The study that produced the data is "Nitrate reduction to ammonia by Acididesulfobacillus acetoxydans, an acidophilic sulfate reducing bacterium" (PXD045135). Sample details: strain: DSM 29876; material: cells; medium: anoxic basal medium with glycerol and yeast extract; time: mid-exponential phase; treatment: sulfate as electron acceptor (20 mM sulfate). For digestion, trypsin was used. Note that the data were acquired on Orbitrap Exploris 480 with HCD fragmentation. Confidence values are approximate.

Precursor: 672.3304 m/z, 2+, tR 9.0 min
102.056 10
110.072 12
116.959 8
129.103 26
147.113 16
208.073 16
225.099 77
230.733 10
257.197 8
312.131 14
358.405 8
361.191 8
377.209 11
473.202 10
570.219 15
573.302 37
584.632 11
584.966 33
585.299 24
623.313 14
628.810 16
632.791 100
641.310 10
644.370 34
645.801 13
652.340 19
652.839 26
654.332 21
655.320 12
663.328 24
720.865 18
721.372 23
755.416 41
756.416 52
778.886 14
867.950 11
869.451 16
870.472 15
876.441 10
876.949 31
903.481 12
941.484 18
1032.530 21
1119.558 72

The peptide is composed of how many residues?
It contains 12 residues.

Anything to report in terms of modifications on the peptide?
Modifications to report: none.

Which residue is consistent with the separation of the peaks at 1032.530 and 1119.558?
Between the peaks lies a gap of 87.028, matching serine (S), for which the residue mass is 87.032.

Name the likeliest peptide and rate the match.
- SHSEALNVETEK (99%)

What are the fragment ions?
b2+ (225.099), y10+ (1119.558), y1-H2O+ (129.103), precursor-H2O++ (663.328), y9+ (1032.530), y1+ (147.113), y11++ (628.810), b3+ (312.131), imm(H) (110.072), y8+ (903.481), y3+ (377.209), imm(E) (102.056)

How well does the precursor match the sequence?
We calculate m/z 672.3255, so the error is +7.3 ppm.

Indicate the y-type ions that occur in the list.
y1, y3, y8, y9, y10 and y11.